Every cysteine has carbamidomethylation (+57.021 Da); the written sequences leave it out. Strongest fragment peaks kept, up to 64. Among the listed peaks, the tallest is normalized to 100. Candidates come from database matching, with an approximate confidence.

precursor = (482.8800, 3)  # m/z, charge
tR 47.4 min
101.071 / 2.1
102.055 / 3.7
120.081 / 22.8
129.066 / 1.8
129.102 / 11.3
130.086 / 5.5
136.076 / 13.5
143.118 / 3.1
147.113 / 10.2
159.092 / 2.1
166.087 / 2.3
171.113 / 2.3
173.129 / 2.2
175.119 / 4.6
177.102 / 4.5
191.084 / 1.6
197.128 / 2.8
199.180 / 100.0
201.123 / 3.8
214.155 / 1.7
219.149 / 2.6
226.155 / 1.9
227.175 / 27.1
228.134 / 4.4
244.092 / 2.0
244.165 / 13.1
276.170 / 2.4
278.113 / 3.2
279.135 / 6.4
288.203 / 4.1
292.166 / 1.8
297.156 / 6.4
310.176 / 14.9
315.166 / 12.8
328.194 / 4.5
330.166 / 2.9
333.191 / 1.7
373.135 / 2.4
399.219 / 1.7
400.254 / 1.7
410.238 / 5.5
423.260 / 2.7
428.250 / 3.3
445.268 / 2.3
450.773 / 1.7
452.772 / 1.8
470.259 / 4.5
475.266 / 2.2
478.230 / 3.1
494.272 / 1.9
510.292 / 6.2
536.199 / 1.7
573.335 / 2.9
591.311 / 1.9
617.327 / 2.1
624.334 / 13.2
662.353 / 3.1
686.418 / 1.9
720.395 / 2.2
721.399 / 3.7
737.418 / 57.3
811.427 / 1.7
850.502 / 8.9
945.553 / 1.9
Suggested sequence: NEEYFM(ox)FPEPK
Confidence in the match: very high, 99%
Explained intensity: 21%
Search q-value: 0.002
Organism: Homo sapiens
Neutral mass: 1445.618 Da
Stretches of unproven order: N1-E2, F5-M6, P8-E9
Ions assigned: {"y1": 147.113, "y2": 244.165, "y4": 470.259, "y5": 617.327, "b2": 244.092, "b3": 373.135, "b4": 536.199, "y1-H2O": 129.102, "y1-NH3": 130.086, "y2-H2O": 226.155, "immonium E": 102.055, "immonium F": 120.081, "immonium Y": 136.076}

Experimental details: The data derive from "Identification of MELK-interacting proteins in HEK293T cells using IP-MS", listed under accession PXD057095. The sample is from Homo sapiens. Sample conditions: strain: HEK293T; material: cell lysate; extract: anti-FLAG immunoprecipitate, 3×FLAG peptide eluate; time: 48 h after transfection. The digestion used trypsin. Fragmentation by HCD; spectra measured on Q Exactive HF.